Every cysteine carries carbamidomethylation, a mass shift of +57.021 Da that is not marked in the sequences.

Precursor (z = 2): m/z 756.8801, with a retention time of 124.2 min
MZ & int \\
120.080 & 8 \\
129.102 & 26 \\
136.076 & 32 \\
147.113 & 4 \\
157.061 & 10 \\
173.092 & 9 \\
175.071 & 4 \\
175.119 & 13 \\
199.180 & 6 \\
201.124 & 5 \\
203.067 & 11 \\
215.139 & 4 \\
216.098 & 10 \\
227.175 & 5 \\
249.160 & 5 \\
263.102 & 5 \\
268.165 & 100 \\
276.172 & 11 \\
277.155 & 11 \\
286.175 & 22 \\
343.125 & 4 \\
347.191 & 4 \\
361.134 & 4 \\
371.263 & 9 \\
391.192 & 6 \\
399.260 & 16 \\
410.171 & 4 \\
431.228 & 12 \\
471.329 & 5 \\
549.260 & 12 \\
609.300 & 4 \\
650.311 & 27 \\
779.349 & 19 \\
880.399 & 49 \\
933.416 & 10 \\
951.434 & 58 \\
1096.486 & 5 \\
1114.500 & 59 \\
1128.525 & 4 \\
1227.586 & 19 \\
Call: ATILYATETGTSER
Est. probability: 0.99
Modifications: none; Molecular formula: C64H105N17O25; Calculated monoisotopic mass: 1511.7468 Da; Precursor error: -0.7 ppm; Share of listed intensity explained: 79%; Bond coverage: 10 of 13; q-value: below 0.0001; Protein match: Nitric oxide synthase (TRIADDRAFT_19964, B3RI11)
Fragment matches: y1 = 175.119 | y3 = 391.192 | y5 = 549.260 | y6 = 650.311 | y7 = 779.349 | y8 = 880.399 | y9 = 951.434 | y10 = 1114.500 | y11 = 1227.586 | b2 = 173.092 | b3 = 286.175 | b4 = 399.260 | y9-H2O = 933.416 | y10-H2O = 1096.486 | b3-H2O = 268.165 | a4 = 371.263 | int IL-CO = 199.180 | int TI = 215.139 | int IL = 227.175 | int LY-CO = 249.160 | int LY = 277.155 | imm(Y) = 136.076

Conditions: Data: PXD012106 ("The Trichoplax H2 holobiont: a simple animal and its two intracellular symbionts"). Source species: Trichoplax sp. H2. Sample details: material: whole animals. The sample was digested using trypsin. The spectra come from Q Exactive, and fragmentation was by HCD.